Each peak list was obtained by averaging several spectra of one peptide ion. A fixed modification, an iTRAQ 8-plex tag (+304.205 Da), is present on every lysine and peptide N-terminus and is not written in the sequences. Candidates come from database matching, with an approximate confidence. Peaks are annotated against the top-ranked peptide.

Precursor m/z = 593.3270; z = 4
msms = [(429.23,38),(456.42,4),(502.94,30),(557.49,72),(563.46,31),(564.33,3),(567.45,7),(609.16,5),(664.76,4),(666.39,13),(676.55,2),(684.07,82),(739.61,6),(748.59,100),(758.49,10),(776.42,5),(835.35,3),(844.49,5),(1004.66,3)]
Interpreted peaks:
684.07 → y10(2+)
748.59 → y11(2+)
776.42 → b5
1004.66 → b7
739.61 → y11-18(2+)
429.23 → b2-18
758.49 → b5-18
844.49 → b14-18(2+)
Best candidate: AAVETVEPTTDSSIVDK (confidence 60%)

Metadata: Source organism: Arabidopsis thaliana. Fragment ions were generated by CID. Fragment tolerance: 0.5 m/z.